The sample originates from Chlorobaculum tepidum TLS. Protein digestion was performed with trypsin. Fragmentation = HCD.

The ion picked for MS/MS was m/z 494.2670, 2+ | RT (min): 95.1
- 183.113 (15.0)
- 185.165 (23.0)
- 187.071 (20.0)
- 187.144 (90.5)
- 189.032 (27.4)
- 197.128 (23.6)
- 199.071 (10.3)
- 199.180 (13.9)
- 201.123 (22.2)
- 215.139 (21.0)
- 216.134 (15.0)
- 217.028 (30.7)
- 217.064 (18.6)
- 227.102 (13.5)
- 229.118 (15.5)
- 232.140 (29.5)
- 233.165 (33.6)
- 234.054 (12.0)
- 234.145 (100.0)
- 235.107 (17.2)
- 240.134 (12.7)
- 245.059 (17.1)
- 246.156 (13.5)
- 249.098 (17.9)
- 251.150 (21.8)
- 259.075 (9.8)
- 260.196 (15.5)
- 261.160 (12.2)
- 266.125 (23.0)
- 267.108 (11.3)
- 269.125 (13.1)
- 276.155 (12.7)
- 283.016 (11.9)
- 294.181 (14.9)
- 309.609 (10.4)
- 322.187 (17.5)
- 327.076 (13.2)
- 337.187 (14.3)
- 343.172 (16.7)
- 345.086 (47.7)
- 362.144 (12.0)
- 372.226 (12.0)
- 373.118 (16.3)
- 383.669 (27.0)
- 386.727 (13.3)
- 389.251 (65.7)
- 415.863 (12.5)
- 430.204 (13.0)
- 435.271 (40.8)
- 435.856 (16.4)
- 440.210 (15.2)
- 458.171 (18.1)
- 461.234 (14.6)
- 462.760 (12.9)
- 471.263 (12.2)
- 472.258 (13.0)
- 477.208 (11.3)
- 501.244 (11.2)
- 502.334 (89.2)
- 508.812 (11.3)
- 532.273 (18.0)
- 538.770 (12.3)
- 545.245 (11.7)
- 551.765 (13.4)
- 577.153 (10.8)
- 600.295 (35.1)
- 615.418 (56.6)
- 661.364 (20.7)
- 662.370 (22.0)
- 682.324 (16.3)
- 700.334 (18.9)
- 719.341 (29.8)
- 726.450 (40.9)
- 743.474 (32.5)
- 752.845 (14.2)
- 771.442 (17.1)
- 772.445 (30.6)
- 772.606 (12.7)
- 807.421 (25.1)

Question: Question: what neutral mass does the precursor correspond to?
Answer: Subtract 1.00728 from the m/z and multiply the result by 2: 986.519 Da.

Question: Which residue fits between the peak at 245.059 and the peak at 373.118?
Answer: The spacing comes out at 128.059. That corresponds to glutamine (Q), residue mass 128.059.

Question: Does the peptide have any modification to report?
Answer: Reportable modification: yes; oxidation on M1 and dehydration on D2.

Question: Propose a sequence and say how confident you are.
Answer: M[Oxidation]D[Dehydrated]QLITLR
How sure: 0.90

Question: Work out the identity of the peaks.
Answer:
mz,ion
217.06,a2
245.06,b2
372.23,y3-NH3
373.12,b3
389.25,y3
502.33,y4
615.42,y5
682.32,b6-H2O
700.33,b6
726.45,y6-NH3
743.47,y6

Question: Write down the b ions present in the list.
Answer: b2, b3 and b6.

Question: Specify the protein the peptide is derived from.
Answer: CBS domain protein (CT2044, Q8KAV7), residues 1 to 8.

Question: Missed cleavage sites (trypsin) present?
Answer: No, none.